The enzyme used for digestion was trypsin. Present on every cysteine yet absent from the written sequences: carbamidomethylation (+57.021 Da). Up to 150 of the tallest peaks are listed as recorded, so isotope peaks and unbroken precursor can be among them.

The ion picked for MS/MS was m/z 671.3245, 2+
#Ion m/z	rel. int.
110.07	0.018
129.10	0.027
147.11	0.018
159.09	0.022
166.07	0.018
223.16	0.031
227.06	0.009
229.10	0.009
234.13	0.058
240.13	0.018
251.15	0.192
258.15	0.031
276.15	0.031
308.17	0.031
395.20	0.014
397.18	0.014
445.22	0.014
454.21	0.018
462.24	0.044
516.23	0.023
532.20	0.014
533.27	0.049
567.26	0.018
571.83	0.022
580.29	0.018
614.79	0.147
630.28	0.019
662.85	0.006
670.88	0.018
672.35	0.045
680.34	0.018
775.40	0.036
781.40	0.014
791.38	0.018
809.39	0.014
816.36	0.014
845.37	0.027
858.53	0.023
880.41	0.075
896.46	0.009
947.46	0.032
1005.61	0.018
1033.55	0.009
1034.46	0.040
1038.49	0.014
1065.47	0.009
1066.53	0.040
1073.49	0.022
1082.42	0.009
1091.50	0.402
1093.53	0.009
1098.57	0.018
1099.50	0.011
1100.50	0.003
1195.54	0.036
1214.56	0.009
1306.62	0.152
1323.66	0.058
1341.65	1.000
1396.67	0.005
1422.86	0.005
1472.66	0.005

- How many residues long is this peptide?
  Its length is 12 residues.

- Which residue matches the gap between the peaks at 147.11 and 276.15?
  The interval measures 129.04 and matches glutamate (E), residue mass 129.04.

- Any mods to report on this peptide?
  Negative.

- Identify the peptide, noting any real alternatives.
  LHGSGDLEAWEK
Est. probability: 99%

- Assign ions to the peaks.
  147.11 y1, 276.15 y2, 462.24 y3, 533.27 y4, 775.40 y6, 947.46 y8, 1034.46 y9, 1091.50 y10, 614.79 y11(2+), 251.15 b2, 308.17 b3, 395.20 b4, 567.26 b6, 680.34 b7, 809.39 b8, 880.41 b9, 1195.54 b11, 258.15 y2-18, 1073.49 y10-18, 791.38 b8-18, 223.16 a2, 1341.65 precursor, 110.07 imm(H), 159.09 imm(W)

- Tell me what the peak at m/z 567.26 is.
  That's b6 at m/z 567.26, in other words the first 6 residues (LHGSGD), charge 1+.